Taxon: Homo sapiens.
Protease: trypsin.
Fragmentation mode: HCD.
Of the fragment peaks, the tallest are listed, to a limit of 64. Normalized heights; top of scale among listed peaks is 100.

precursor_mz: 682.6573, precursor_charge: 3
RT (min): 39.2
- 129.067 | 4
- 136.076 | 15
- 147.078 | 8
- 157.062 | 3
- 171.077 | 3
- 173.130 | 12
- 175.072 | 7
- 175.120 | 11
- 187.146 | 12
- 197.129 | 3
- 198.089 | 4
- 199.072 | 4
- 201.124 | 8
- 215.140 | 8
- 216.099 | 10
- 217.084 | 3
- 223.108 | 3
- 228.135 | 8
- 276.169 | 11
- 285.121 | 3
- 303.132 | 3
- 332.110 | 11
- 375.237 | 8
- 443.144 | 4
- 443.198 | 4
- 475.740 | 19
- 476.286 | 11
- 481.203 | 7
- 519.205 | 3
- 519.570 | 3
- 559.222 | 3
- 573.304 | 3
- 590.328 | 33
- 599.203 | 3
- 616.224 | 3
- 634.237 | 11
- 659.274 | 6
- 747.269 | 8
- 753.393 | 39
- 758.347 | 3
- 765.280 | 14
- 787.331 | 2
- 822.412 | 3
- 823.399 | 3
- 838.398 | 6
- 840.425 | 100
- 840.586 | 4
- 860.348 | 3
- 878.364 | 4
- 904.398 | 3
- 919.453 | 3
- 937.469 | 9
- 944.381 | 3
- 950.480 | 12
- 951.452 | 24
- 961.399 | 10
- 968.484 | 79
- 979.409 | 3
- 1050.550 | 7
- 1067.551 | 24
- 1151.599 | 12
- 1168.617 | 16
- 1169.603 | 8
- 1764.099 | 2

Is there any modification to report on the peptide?
No modification to report.

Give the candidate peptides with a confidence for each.
* SSQSEDMLTVQSYNTVTR (0.99)

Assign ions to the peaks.
y1 (175.12) | y2 (276.17) | y3 (375.24) | y4 (476.29) | y5 (590.33) | y6 (753.39) | y7 (840.43) | y8 (968.48) | y9 (1067.55) | b2 (175.07) | b3 (303.13) | b5 (519.21) | b6 (634.24) | b7 (765.28) | b8 (878.36) | b9 (979.41) | y5-17 (573.30) | y7-18 (822.41) | y7-17 (823.40) | y8-18 (950.48) | y8-17 (951.45) | y8-18^2+ (475.74) | b2-18 (157.06) | b3-18 (285.12) | b6-18 (616.22) | b7-18 (747.27) | b8-18 (860.35) | b9-18 (961.40) | a2 (147.08) | TV-28 internal (173.13) | LT-28 internal (187.15) | LT-18 internal (197.13) | SQ-18 internal (198.09) | SE-18 internal (199.07) | TV internal (201.12) | LT internal (215.14) | SQ internal (216.10) | SE internal (217.08) | VQ internal (228.14) | SED internal (332.11) | Imm-Y (136.08)